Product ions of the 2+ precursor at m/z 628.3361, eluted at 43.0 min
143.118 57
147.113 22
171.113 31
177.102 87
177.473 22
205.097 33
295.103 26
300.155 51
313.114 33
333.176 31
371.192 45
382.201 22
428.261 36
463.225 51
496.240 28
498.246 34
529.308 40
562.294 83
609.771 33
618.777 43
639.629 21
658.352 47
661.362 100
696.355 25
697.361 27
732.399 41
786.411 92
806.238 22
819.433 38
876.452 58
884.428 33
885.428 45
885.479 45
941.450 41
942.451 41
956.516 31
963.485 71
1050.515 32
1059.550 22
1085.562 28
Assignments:
- 428.261: y4
- 529.308: y5
- 658.352: y6
- 786.411: y7
- 885.479: y8
- 956.516: y9
- 1085.562: y10
- 171.113: b2
- 300.155: b3
- 371.192: b4
- 143.118: a2
Sequence: AVEAVQETPVGR
Posterior probability: 0.99
Not ruled out: none in contention
Modified residues: none; Molecular formula: C53H90N16O19; Precursor error: +0.7 ppm; Protein match: C2 Aida-type domain-containing protein (CHLRE_12g487450v5, A0A2K3D2A8); Organism: Chlamydomonas reinhardtii; Residues whose order the peaks leave open: A1-V2, P9-R12

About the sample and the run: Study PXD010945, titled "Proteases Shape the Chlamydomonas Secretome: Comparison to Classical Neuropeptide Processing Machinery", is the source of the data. The sample analysed here came from Chlamydomonas reinhardtii. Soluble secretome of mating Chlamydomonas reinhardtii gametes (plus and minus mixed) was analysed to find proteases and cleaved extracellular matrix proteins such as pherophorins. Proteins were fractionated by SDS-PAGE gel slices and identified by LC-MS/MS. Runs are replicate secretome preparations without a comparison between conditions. The sample: material: soluble secretome of mating gametes; extract: SDS-PAGE gel slice, tryptic digest. For digestion, trypsin was used. Run on Orbitrap Fusion.